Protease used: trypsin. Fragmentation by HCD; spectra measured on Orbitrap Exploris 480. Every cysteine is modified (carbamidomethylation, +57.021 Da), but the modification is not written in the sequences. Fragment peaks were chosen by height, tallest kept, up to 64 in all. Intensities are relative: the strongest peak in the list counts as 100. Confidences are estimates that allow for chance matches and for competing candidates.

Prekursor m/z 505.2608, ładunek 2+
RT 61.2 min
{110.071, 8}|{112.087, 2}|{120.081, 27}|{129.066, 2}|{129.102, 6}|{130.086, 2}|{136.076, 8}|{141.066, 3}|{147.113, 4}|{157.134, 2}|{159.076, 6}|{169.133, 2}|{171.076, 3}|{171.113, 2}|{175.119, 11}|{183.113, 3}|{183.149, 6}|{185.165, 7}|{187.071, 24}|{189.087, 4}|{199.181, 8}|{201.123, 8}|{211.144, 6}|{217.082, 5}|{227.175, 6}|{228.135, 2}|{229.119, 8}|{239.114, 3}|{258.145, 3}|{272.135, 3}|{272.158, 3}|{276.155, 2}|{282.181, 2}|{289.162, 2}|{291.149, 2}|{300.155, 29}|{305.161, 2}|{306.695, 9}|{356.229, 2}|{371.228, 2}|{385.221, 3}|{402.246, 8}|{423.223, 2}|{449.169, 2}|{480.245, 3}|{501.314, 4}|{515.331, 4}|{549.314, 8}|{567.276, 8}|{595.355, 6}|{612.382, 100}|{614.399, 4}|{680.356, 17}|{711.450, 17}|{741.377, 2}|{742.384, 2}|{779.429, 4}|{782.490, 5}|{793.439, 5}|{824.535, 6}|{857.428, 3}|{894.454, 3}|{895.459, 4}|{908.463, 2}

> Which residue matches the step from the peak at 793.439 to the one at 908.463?
For a gap of 115.024, the match is aspartate (D), with residue mass 115.027.

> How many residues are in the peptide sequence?
A total of 8 residues.

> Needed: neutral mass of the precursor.
1008.507 Da, calculated as (m/z − 1.00728) × 2.

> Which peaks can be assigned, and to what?
  175.119 y1
  402.246 y3
  549.314 y4
  680.356 y5
  793.439 y6
  908.463 y7
  217.082 b2
  385.221 y3-NH3
  189.087 a2
  112.087 imm. R-NH3
  120.081 imm. F

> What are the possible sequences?
TDIMFNLR (prob. 95%)
Further peaks fit a co-eluting peptide: LDVLSGFEK (2+), giving y1 147.113, b2 229.119, y2 276.155, y3 423.223, y4 480.245, y5 567.276, y7 779.429, y8 894.454